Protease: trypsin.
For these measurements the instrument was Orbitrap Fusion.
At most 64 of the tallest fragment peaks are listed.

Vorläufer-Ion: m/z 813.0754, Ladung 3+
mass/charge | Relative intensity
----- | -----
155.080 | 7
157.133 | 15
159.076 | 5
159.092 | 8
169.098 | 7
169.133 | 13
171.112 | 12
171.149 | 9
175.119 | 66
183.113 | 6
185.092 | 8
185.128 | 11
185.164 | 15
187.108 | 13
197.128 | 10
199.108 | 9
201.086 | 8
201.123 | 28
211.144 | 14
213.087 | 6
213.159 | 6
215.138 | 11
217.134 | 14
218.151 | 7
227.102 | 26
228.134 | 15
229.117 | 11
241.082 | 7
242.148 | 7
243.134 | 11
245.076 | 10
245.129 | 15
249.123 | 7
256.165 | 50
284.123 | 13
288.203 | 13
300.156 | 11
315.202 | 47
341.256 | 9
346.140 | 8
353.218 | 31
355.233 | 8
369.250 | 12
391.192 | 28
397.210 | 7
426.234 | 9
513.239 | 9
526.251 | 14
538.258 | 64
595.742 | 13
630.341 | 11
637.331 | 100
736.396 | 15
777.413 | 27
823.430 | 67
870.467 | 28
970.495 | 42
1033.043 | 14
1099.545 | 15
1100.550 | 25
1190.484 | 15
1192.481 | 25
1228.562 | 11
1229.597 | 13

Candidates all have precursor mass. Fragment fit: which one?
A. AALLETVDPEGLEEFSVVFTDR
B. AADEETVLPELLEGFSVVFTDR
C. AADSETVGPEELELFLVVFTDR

It is A, AALLETVDPEGLEEFSVVFTDR. For the b and y ions, the match counts are 11 for A, 7 for B and 5 for C.

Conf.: confident, 99%
Peaks accounted for: {"AL-CO internal": 157.133, "SV-H2O internal": 169.098, "GL internal": 171.112, "y1+": 175.119, "TV-H2O internal": 183.113, "DP-CO internal": 185.092, "AL internal": 185.128, "SV internal": 187.108, "PE-CO internal": 199.108, "TV internal": 201.123, "DP internal": 213.087, "LE-CO internal": 215.138, "PE internal": 227.102, "LE internal": 243.134, "FT internal": 249.123, "b3+": 256.165, "PEG internal": 284.123, "EGL internal": 300.156, "a4+": 341.256, "b4+": 369.250, "y3+": 391.192, "PEGL internal": 397.210, "PEGLE internal": 526.251, "y4+": 538.258, "y5+": 637.331, "y6+": 736.396, "y7+": 823.430, "y8+": 970.495, "y9+": 1099.545, "y10+": 1228.562}